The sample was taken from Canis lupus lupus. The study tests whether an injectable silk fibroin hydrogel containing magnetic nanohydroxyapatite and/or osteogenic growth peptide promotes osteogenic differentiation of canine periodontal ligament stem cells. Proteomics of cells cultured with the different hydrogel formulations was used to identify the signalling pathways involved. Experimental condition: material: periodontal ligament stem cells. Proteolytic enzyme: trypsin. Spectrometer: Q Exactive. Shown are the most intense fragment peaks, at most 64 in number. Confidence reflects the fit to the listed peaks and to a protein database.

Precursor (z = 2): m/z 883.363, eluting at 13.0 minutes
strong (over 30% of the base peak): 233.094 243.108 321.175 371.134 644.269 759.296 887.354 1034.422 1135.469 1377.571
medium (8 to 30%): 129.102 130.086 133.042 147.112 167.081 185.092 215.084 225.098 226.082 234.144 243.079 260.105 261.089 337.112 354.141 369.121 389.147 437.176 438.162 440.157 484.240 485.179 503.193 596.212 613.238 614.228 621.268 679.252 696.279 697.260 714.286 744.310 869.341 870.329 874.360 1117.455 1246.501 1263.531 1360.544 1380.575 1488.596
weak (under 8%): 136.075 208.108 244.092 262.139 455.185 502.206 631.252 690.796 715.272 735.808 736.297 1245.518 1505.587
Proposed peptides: {"EMQNQTFQDC[+57.0215]YSSK": "99%"}
Modifications: carbamidomethylation on C10 | Explained intensity: 78% | Cleavages seen: 12 of 13 | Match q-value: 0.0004 | Residues the ladder does not order: E1-M2
Peak labels: 129.102 y1-H2O | 130.086 y1-NH3 | 133.042 immonium C(cam) | 136.075 immonium Y | 147.112 y1 | 233.094 a2 | 234.144 y2 | 243.079 b2-H2O | 243.108 QN internal | 244.092 QD internal | 260.105 MQ internal | 261.089 b2 | 321.175 y3 | 371.134 b3-H2O | 389.147 b3 | 484.240 y4 | 485.179 b4-H2O | 502.206 MQNQ internal | 503.193 b4 | 613.238 b5-H2O | 614.228 b5-NH3 | 631.252 b5 | 644.269 y5 | 714.286 b6-H2O | 715.272 b6-NH3 | 744.310 y12-H2O^2 | 759.296 y6 | 869.341 y7-H2O | 870.329 y7-NH3 | 874.360 parent-H2O^2 | 887.354 y7 | 1034.422 y8 | 1117.455 y9-H2O | 1135.469 y9 | 1245.518 y10-H2O | 1246.501 y10-NH3 | 1263.531 y10 | 1360.544 y11-NH3 | 1377.571 y11 | 1488.596 y12-NH3